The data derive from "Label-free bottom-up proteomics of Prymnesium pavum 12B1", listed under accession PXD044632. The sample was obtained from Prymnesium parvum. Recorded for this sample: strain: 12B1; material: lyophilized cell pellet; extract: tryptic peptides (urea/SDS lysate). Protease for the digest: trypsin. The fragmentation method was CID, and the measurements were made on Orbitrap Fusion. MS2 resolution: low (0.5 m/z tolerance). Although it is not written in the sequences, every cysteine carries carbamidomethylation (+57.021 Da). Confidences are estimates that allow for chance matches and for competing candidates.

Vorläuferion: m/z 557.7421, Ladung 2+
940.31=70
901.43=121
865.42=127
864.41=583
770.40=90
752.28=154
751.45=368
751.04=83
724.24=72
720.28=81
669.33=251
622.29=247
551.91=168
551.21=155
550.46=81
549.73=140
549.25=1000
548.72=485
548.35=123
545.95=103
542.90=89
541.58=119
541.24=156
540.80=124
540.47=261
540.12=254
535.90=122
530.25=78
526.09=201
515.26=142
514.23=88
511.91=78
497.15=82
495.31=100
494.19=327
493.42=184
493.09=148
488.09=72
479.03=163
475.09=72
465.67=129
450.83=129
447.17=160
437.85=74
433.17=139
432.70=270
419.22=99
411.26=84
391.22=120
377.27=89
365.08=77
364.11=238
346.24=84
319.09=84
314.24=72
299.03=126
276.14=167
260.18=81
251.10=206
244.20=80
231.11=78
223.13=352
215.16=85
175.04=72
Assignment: SYIEACDTR (confident, 99%)
Chemical formula: C45H71N13O18S | Monoisotopic mass: 1113.4761 Da | Precursor mass error: -5.8 ppm | Protein match: Hexosyltransferase (AB1Y20_012030, A0AB34IMC3) | Residues: 290-298 | Organism: Prymnesium parvum | Observed mass: 1113.470 Da
Ions assigned: y1+ at 175.04, a2+ at 223.13, b2+ at 251.10, y2+ at 276.14, b3-H2O+ at 346.24, b3+ at 364.11, b3+ isotope at 365.08, y3+ at 391.22, y7++ at 432.70, b4-H2O+ at 475.09, y8++ at 514.23, parent-H2O++ at 548.72, y4+ at 551.21, y5+ at 622.29, b6+ at 724.24, y6+ at 751.45, y6+ isotope at 752.28, y7+ at 864.41, y7+ isotope at 865.42, b8+ at 940.31